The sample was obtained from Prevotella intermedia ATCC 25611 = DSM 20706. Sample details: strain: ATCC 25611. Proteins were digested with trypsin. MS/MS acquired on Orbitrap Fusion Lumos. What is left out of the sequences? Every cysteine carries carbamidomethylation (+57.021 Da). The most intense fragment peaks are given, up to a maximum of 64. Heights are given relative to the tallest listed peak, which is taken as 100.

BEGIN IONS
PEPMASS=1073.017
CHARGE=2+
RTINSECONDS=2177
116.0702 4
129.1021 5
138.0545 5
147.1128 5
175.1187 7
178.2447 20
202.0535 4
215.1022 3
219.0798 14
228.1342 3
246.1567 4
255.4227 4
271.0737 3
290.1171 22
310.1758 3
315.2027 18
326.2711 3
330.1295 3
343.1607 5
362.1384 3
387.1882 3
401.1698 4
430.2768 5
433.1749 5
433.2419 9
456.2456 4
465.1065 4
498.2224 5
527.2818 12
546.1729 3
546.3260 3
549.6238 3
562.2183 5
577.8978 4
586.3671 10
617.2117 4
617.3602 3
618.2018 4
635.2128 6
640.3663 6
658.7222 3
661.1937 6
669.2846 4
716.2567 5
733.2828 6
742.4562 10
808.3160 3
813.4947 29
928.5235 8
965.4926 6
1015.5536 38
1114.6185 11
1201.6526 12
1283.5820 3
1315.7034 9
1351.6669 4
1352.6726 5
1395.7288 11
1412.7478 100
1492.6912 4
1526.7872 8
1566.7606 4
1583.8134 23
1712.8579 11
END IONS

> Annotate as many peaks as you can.
y15 1412.7478
y11 1015.5536
y9 813.4947
y17 1583.8134
b3 290.1171
b2 219.0798
y13 1201.6526
y18 1712.8579
y12 1114.6185
y15-NH3 1395.7288
y6 586.3671
y8 742.4562
y14 1315.7034
y10 928.5235
y16 1526.7872
y1 175.1187
b7 733.2828
b4 433.1749
y4 430.2768
b7-NH3 716.2567
b5 562.2183
b5-CH4SO 498.2224
internal DAGV 343.1607
b7-CH4SO 669.2846
y2 246.1567
internal AE[Methyl]EG 401.1698
internal E[Methyl]EG 330.1295
internal AE[Methyl] 215.1022
internal M[Oxidation]AE[Methyl] 362.1384
internal AGV 228.1342

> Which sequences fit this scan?
AM[Oxidation]AE[Methyl]EGNPNSVSDAGVGVLAAR
Confidence: probable
Close rivals: n/a

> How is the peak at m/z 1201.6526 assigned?
Peak m/z 1201.6526 -> y13: the last 13 residues (SVSDAGVGVLAAR), charge 1+.